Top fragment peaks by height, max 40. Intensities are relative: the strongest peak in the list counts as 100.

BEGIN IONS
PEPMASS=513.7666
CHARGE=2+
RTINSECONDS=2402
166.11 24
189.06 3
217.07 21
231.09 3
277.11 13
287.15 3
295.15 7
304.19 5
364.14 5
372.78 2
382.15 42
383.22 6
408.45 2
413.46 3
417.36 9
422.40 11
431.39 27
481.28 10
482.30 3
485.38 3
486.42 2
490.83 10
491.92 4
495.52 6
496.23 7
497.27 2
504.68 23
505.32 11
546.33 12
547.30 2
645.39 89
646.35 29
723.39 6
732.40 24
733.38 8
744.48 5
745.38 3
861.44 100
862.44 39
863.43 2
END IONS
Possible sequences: {"FRELVSEF": "99%"}
PTMs: none; Calculated monoisotopic mass: 1025.5182 Da; Bonds covered: 5 of 7; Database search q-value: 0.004; Measured neutral mass: 1025.519 Da; Peptide ends: one end was not made by the enzyme
Peak identities: 166.11: y1 | 277.11: y2-H2O | 287.15: b2-NH3 | 295.15: y2 | 304.19: b2 | 364.14: y3-H2O | 382.15: y3 | 383.22: y3 M+1 | 422.40: b7-H2O++ | 431.39: b7++ or y7-H2O++ | 481.28: y4 | 482.30: y4 M+1 | 504.68: parent-H2O++ | 546.33: b4 | 547.30: b4 M+1 | 645.39: b5 | 646.35: b5 M+1 | 723.39: y6 | 732.40: b6 | 733.38: b6 M+1 | 861.44: b7 | 862.44: b7 M+1

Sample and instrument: Sample conditions: run type: standard; material: synthetic tryptic peptide pool. Instrument: Orbitrap Fusion ETD (fragmentation by CID). The fragment scans are low resolution (about ±0.5 m/z). The peptides are synthetic standards.